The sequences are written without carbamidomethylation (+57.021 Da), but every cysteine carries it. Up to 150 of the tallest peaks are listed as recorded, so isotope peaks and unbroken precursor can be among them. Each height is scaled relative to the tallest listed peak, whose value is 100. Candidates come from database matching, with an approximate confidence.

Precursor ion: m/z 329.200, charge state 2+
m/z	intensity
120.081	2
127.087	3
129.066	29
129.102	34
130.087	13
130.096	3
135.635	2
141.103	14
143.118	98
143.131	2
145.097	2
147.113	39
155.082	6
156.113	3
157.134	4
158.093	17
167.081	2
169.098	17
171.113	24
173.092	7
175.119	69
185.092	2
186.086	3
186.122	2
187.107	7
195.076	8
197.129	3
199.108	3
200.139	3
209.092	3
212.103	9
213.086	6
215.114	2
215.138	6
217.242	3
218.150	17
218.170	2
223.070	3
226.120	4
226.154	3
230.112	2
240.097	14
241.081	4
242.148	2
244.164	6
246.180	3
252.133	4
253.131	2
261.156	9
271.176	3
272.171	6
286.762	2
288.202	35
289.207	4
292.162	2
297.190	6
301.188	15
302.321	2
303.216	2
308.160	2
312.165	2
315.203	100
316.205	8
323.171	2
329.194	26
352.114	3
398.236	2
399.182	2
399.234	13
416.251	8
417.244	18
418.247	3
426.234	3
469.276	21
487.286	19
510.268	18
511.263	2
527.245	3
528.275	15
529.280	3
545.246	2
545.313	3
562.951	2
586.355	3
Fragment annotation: y1 147.113; y2 218.150; y3 315.203; y4 416.251; y5 487.286; y6 586.355; b2 171.113; b3 242.148; y1-H2O 129.102; y1-NH3 130.087; y2-H2O 200.139; y3-H2O 297.190; y4-H2O 398.236; y5-H2O 469.276; a2 143.118; internal-PA-CO 141.103; internal-AT-CO 145.097; internal-AT-H2O 155.082; internal-PA 169.098; internal-AT 173.092; internal-TP 199.108; y3 iso1 316.205
Sequences that fit:
- AVATPAK (99%)
PTMs: none | Molecular formula: C29H52N8O9 | Share of listed intensity explained: 50% | Protein: Nucleolin (Ncl, P09405) | Protein's organism: Mus musculus | Neutral mass: 656.385 Da | Stretches of unproven order: none

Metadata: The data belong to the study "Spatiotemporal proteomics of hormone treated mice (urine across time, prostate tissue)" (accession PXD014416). Source species: Mus musculus. Conditions of this sample: material: prostate; treatment: untreated; time: 8 weeks. Peptides were generated by digestion with trypsin. The spectra come from Q Exactive, and fragmentation was by HCD.